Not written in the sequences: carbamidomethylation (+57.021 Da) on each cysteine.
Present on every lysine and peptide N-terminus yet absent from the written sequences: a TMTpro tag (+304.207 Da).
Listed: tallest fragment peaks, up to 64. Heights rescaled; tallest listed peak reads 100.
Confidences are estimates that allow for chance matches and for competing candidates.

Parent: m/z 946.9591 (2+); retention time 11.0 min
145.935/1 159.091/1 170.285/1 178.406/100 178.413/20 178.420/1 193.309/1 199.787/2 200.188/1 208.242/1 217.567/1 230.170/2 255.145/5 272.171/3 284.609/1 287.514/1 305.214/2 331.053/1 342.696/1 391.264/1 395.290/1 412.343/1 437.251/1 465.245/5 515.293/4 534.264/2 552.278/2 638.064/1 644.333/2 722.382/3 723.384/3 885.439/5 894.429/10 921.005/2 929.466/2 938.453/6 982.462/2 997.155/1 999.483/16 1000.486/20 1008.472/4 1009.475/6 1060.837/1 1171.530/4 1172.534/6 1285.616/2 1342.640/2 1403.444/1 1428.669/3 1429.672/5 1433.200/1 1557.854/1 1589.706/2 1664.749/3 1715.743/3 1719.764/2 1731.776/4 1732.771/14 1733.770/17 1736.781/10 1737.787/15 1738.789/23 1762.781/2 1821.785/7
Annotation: {"1000.49": "y10+ isotope", "999.48": "y10+", "894.43": "b6+", "465.25": "b1+", "885.44": "y9+", "255.15": "y2-NH3+", "1171.53": "y12+", "515.29": "y5+", "1008.47": "b7+", "272.17": "y2+", "722.38": "b4+", "1428.67": "y15+", "982.46": "y10-NH3+", "305.21": "tag ion", "552.28": "b2+", "644.33": "y6+", "534.26": "b2-H2O+", "437.25": "a1+"}
Top hit: CSGIGDNPGSETAAPR
Confidence: 0.99
Lower-ranked matches: none found
Chemical formula: C70[13C]7H126N22[15N]2O29S | Theoretical neutral mass: 1891.9019 Da | Precursor error: +0.9 ppm | Bond coverage: 8 of 15 | Taxon: Homo sapiens | Order taken from the database: G3-I4, G5-D6, P8-S10, T12-A14, P15-R16

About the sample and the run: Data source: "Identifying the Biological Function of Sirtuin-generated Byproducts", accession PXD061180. Sample from Homo sapiens. The peptides result from digestion with trypsin. Instrument: Orbitrap Fusion Lumos, HCD.